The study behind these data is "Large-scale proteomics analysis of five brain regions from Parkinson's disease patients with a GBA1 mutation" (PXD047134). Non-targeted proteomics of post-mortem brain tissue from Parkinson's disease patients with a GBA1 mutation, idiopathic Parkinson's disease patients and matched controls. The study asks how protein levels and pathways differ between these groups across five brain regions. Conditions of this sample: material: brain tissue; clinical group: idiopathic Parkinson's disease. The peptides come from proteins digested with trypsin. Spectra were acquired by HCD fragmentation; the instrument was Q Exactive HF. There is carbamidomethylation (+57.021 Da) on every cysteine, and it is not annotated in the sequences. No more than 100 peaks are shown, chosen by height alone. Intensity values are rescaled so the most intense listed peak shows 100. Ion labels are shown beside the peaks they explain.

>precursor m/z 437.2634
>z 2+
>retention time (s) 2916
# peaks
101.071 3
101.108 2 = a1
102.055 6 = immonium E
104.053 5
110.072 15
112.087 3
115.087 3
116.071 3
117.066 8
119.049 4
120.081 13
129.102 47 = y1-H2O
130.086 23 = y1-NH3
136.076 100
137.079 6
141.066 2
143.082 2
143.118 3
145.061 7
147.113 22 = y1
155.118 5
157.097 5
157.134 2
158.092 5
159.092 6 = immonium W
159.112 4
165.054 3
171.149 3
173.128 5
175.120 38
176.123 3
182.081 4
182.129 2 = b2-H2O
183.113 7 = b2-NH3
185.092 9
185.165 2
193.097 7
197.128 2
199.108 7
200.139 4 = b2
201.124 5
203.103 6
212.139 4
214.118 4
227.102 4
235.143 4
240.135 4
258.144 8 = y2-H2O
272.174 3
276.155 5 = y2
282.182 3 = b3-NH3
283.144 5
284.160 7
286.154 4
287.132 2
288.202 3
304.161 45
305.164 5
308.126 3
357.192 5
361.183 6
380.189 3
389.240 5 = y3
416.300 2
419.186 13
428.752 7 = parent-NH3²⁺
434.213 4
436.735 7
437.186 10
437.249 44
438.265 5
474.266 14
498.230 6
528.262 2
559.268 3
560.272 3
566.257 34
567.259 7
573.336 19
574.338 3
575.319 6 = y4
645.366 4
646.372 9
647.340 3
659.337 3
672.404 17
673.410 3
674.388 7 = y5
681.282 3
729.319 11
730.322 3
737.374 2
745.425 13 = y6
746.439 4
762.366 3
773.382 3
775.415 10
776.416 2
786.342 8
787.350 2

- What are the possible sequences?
    KAVWLEK: very strong
Probably co-isolated: SGYFDER (2+, m/z 437.19): 145.06 [b2], 175.12 [y1], 304.16 [y2], 308.13 [b3], 419.19 [y3], 566.26 [y4], 729.32 [y5], 786.34 [y6]